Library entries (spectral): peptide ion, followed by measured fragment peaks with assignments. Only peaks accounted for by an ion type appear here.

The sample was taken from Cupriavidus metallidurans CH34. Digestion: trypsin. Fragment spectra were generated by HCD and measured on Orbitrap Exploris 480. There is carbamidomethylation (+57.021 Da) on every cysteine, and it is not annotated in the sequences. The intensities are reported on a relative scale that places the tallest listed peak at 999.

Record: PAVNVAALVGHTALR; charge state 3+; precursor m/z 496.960
158.09 = 88 <y1-NH3>
167.09 = 74 <int GH-CO>
169.10 = 909 <b2>
171.11 = 214 <int AV>
175.12 = 570 <y1>
186.12 = 288 <int VN-CO>
195.09 = 204 <int GH>
214.12 = 539 <int VN>
242.15 = 83 <int VAA>
256.17 = 116 <int AAL>
268.17 = 251 <b3>
285.16 = 321 <int AVN>
290.17 = 90 <y5-H2O^2>
299.18 = 139 <y5^2>
313.19 = 102 <int VNV>
327.69 = 172 <y6^2>
356.19 = 114 <int NVAA>
359.24 = 152 <y3>
382.21 = 276 <b4>
433.77 = 89 <y8^2>
460.28 = 345 <y4>
481.28 = 172 <b5>
504.80 = 147 <y10^2>
515.29 = 77 <b11^2>
552.32 = 69 <b6>
597.35 = 138 <y5>
606.32 = 79 <b7-NH3>
623.35 = 148 <b7>
654.37 = 999 <y6>
753.44 = 552 <y7>
818.47 = 71 <b9-NH3>
866.52 = 313 <y8>
937.56 = 354 <y9>
1008.59 = 427 <y10>
Chance of being right: 0.99

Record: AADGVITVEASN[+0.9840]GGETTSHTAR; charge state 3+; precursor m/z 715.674
173.13 = 402 <int TV-CO>
175.12 = 458 <y1>
187.14 = 132 <int IT-CO>
197.13 = 435 <int IT-H2O>
201.12 = 516 <int TV>
215.14 = 233 <int IT>
229.12 = 303 <int VE>
244.09 = 238 <int ADG>
246.16 = 159 <y2>
258.11 = 179 <b3>
272.12 = 379 <int DGV>
300.15 = 224 <int VEA>
315.13 = 430 <b4>
330.17 = 262 <int TVE>
343.16 = 327 <int ADGV>
347.21 = 159 <y3>
386.20 = 525 <a5>
401.20 = 111 <int TVEA>
414.20 = 359 <b5>
484.26 = 252 <y4>
508.74 = 131 <y10^2>
527.28 = 117 <b6>
566.26 = 299 <y11^2>
571.29 = 208 <y5>
600.77 = 138 <y12-H2O^2>
609.77 = 290 <y12^2>
672.34 = 315 <y6>
709.81 = 184 <y14^2>
773.38 = 581 <y7>
809.87 = 270 <y16^2>
902.44 = 150 <y8>
950.44 = 115 <b20^2>
959.45 = 340 <y9>
1016.47 = 627 <y10>
1131.50 = 824 <y11>
1218.53 = 999 <y12>
1289.57 = 559 <y13>
1418.61 = 384 <y14>
Chance of being right: 0.99

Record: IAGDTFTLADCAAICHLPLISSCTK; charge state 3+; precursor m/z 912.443
242.15 = 147 <b3>
244.09 = 90 <int AGD>
300.16 = 374 <int LAD>
345.14 = 120 <int AGDT>
408.19 = 129 <y3>
458.23 = 80 <b5>
495.22 = 118 <y4>
582.26 = 330 <y5>
695.34 = 169 <y6>
750.40 = 99 <y13^2>
905.48 = 999 <y8>
923.44 = 117 <y16^2>
958.96 = 214 <y17^2>
1006.51 = 300 <y18-H2O^2>
1066.02 = 97 <y19^2>
1066.52 = 234 <y19^2 13C>
1155.63 = 181 <y10>
1315.65 = 320 <y11>
Chance of being right: 0.99

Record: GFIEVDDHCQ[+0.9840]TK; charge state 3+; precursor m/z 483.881
177.10 = 999 <a2>
205.10 = 136 <b2>
230.15 = 42 <y2-H2O>
248.16 = 180 <y2>
395.17 = 61 <y6^2>
452.68 = 72 <y7^2>
502.22 = 98 <y8^2>
537.23 = 130 <y4>
557.73 = 127 <y9-H2O^2>
566.74 = 55 <y9^2>
674.30 = 108 <y5>
789.33 = 73 <y6>
904.35 = 137 <y7>
1003.42 = 126 <y8>
1132.48 = 34 <y9>
1133.49 = 35 <y9 13C>
Chance of being right: 0.98